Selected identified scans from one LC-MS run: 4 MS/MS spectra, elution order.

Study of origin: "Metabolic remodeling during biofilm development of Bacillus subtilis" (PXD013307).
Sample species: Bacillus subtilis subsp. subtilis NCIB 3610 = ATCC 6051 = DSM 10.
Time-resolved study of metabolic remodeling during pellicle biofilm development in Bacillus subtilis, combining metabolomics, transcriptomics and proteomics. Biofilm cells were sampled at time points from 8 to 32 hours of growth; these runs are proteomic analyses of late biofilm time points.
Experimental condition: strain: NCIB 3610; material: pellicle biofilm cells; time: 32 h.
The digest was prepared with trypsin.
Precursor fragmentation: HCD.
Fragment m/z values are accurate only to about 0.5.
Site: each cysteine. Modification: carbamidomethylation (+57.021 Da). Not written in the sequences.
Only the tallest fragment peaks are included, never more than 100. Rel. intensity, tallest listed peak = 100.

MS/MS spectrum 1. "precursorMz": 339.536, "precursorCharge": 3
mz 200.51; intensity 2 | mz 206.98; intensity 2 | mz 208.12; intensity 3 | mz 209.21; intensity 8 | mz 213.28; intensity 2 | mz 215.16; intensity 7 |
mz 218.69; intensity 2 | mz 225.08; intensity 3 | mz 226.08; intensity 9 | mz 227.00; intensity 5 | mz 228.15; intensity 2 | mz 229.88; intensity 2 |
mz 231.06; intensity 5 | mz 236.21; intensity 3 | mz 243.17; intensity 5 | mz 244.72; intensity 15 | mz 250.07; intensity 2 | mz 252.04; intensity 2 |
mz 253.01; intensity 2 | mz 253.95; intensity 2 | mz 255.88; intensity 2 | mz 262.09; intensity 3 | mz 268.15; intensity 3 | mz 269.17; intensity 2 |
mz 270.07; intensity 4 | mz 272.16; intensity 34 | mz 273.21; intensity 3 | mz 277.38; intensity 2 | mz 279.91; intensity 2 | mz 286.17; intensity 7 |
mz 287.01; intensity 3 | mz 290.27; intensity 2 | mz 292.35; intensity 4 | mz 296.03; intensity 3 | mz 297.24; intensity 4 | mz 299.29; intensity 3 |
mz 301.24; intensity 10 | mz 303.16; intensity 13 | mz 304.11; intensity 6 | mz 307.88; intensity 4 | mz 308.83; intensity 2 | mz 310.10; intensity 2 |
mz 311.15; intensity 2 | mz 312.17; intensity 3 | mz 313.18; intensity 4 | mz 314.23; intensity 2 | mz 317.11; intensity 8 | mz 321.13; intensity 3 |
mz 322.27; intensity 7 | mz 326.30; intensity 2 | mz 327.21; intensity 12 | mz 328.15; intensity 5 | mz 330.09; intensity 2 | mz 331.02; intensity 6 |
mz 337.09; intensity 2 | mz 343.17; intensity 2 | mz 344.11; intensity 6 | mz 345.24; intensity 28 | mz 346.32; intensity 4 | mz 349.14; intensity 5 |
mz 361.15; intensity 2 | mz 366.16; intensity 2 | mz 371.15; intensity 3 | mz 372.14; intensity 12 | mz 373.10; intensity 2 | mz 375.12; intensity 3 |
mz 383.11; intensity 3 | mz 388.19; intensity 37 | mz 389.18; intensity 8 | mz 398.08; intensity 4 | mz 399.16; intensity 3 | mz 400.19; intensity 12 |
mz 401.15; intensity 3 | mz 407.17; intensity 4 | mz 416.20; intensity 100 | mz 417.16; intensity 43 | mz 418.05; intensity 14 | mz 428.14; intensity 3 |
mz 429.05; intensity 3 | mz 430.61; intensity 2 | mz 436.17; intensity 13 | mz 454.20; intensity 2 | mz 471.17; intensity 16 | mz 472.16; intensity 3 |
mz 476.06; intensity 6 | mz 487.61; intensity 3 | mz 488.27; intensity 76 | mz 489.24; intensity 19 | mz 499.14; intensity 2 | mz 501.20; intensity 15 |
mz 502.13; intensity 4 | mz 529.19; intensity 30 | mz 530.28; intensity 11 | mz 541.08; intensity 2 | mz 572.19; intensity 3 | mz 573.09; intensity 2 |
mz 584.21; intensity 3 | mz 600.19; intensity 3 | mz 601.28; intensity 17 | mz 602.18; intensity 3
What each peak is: 303.16 is y2, 488.27 is y4, 244.72 is y4^2+, 601.28 is y5, 345.24 is b3, 416.20 is b4, 529.19 is b5, 400.19 is y3-NH3, 226.08 is b2-H2O, 327.21 is b3-H2O, 401.15 is y3-NH3 M+1, 489.24 is y4 M+1, 530.28 is b5 M+1, 602.18 is y5 M+1
Leading candidate: RSTALANKR
Certainty: very strong, 99%
Mods: none; Monoisotopic mass: 1015.5887 Da; Matched intensity: 44%; Organism: Bacillus subtilis; Observed mass: 1015.586 Da; Residues the ladder does not order: R1-T3, A6-N7, K8-R9

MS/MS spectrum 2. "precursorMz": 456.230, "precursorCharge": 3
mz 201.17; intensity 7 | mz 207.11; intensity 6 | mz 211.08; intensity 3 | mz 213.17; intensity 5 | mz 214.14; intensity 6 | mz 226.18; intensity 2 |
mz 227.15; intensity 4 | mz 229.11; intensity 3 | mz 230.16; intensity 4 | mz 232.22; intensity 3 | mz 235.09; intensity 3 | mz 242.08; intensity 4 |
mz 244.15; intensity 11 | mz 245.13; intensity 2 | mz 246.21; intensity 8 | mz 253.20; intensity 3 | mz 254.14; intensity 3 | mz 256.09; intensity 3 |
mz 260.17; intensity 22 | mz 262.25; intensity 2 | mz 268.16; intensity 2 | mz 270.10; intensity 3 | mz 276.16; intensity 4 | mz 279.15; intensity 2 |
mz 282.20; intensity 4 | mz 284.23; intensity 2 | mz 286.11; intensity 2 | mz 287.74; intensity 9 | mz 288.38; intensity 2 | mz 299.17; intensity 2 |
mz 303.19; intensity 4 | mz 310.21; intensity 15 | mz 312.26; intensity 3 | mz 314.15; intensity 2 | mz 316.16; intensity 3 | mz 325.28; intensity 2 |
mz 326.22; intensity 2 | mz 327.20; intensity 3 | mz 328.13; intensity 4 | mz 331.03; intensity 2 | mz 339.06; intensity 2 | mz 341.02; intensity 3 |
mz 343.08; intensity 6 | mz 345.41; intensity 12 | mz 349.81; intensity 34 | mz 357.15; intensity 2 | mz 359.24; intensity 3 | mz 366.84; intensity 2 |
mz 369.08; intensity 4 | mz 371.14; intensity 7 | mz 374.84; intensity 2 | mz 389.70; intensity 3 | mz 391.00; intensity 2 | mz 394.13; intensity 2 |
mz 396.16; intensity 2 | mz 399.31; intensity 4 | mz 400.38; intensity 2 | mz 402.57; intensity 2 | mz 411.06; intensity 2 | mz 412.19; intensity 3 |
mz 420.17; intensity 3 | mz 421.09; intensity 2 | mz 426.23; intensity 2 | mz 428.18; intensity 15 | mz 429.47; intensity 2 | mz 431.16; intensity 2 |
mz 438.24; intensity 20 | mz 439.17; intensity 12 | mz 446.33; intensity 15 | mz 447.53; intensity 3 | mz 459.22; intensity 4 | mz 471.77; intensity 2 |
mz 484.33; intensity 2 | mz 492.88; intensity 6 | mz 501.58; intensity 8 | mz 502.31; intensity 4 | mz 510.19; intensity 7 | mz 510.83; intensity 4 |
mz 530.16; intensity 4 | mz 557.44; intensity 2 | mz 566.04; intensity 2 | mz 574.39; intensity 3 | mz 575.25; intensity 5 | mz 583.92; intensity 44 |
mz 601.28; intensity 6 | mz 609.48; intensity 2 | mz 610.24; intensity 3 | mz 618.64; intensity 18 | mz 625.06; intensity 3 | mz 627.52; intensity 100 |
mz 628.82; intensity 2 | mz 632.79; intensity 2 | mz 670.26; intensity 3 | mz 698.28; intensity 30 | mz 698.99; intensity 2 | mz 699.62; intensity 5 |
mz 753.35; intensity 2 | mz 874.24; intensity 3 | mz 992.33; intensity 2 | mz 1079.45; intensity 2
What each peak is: 303.19 is y2, 574.39 is y4, 287.74 is y4^2+, 345.41 is y5^2+, 446.33 is y7^2+, 583.92 is y9^2+, 627.52 is y10^2+, 201.17 is b2, 501.58 is y8-H2O^2+ or y8-NH3^2+, 618.64 is y10-H2O^2+ or y10-NH3^2+
Leading candidate: ISFQSDDDRKR
Certainty: very strong, 99%
Mods: none; Monoisotopic mass: 1365.6637 Da; Matched intensity: 35%; Organism: Bacillus subtilis; Observed mass: 1365.668 Da; Residues the ladder does not order: F3-Q4, S5-D6, D8-R9, K10-R11

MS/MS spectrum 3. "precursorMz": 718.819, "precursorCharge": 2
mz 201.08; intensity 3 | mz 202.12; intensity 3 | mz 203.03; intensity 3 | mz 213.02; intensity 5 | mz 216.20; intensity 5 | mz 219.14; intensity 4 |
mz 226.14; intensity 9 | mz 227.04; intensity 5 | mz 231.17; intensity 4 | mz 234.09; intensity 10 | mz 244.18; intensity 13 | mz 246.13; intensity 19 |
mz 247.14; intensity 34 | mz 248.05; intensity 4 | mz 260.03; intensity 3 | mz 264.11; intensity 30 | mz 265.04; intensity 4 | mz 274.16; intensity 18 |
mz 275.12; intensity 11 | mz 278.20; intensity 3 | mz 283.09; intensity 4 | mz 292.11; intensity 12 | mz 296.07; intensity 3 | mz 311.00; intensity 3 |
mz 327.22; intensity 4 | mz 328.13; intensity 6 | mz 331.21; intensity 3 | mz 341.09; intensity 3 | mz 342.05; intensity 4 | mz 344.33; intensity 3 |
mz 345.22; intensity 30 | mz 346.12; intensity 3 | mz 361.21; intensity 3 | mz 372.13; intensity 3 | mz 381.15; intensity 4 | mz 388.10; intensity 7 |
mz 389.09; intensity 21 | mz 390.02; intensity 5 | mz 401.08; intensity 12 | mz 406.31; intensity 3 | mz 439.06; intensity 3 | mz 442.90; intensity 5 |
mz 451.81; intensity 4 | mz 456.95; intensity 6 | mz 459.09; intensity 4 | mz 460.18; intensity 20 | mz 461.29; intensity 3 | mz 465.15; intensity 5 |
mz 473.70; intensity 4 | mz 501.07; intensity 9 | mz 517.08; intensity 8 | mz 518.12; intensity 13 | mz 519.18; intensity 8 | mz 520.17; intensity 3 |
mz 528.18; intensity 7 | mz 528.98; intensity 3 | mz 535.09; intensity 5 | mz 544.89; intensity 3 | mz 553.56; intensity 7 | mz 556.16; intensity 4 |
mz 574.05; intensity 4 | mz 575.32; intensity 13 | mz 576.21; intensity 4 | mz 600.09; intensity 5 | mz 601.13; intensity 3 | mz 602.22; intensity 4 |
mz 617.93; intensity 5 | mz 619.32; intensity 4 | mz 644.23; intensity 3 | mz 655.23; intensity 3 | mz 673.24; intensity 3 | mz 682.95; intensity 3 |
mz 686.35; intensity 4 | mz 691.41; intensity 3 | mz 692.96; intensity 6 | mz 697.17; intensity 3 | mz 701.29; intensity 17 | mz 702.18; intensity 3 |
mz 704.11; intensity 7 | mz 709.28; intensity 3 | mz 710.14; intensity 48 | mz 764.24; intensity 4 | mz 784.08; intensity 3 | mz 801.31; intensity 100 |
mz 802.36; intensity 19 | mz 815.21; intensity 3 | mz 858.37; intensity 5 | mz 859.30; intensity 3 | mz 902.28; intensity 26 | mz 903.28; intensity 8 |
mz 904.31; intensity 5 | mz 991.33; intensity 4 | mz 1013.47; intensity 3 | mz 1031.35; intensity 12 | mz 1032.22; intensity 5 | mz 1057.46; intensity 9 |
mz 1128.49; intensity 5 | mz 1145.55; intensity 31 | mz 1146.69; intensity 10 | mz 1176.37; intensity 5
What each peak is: 274.16 is y2, 345.22 is y3, 460.18 is y4, 575.32 is y5, 801.31 is y7, 401.08 is y7^2+, 902.28 is y8, 1031.35 is y9, 1145.55 is y10, 292.11 is b2, 327.22 is y3-H2O, 328.13 is y3-NH3, 686.35 is y6-H2O, 1013.47 is y9-H2O, 1128.49 is y10-NH3, 388.10 is b3-H2O, 389.09 is b3-NH3, 517.08 is b4-H2O, 518.12 is b4-NH3, 264.11 is a2, 710.14 is precursor-H2O^2+, 390.02 is b3-NH3 M+1, 461.29 is y4 M+1, 576.21 is y5 M+1, 802.36 is y7 M+1, 903.28 is y8 M+1, 1032.22 is y9 M+1, 1146.69 is y10 M+1
Leading candidate: QYNETPEDDAVR
Certainty: very strong, 99%
Mods: none; Monoisotopic mass: 1435.6216 Da; Matched intensity: 56%; Organism: Bacillus subtilis; Observed mass: 1435.623 Da; Residues the ladder does not order: Q1-Y2, P6-E7, V11-R12

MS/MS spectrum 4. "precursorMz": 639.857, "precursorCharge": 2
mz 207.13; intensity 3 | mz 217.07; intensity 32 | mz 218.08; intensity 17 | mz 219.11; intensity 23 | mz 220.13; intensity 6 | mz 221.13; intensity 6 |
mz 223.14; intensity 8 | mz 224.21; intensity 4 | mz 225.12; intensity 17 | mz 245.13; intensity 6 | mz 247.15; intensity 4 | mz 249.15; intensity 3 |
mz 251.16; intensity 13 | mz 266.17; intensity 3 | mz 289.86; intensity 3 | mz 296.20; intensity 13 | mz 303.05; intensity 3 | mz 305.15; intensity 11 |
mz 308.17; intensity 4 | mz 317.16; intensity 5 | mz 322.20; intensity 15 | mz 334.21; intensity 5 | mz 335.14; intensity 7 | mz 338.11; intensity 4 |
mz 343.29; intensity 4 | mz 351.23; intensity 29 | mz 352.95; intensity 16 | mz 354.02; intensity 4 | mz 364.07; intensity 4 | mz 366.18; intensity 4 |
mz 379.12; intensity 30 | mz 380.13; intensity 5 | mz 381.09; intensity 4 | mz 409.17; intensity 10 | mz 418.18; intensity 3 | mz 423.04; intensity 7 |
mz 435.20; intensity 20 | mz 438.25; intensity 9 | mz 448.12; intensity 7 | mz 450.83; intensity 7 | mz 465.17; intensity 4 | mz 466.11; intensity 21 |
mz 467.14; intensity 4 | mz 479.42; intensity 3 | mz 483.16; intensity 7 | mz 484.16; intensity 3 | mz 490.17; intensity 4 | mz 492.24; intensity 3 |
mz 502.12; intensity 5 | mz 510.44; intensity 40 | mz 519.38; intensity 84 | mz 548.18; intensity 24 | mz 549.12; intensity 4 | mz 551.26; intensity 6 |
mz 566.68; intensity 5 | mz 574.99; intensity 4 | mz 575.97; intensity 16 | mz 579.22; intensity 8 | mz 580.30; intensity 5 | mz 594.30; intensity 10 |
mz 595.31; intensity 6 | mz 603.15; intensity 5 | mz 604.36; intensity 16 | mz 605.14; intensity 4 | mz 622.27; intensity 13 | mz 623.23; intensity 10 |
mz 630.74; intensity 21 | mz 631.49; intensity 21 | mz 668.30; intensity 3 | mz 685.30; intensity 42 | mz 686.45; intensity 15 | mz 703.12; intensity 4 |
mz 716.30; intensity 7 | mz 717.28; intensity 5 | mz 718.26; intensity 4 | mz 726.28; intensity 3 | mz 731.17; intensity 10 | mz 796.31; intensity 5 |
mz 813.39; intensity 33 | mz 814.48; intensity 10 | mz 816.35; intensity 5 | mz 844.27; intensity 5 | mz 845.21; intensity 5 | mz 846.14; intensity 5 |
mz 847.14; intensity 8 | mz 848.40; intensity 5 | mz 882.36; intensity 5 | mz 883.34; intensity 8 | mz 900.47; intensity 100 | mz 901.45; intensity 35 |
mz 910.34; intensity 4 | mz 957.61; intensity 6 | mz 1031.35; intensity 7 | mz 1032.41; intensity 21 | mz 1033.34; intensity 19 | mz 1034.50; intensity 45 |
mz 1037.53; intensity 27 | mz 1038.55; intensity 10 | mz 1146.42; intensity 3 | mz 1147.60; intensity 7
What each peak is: 322.20 is y2, 435.20 is y3, 548.18 is y4, 685.30 is y5, 813.39 is y6, 900.47 is y7, 1037.53 is y8, 519.38 is y8^2+, 575.97 is y9^2+, 604.36 is y10^2+, 379.12 is b4, 466.11 is b5, 594.30 is b6, 731.17 is b7, 844.27 is b8, 305.15 is y2-NH3, 418.18 is y3-NH3, 668.30 is y5-NH3, 882.36 is y7-H2O, 510.44 is y8-H2O^2+, 448.12 is b5-H2O, 351.23 is a4, 816.35 is a8, 630.74 is precursor-H2O^2+, 380.13 is b4 M+1, 467.14 is b5 M+1, 549.12 is y4 M+1, 686.45 is y5 M+1, 814.48 is y6 M+1, 901.45 is y7 M+1, 1038.55 is y8 M+1
Leading candidate: AGIHSQHLLFR
Certainty: very strong, 99%
Mods: none; Monoisotopic mass: 1277.6993 Da; Matched intensity: 55%; Organism: Bacillus subtilis; Observed mass: 1277.699 Da; Residues the ladder does not order: F10-R11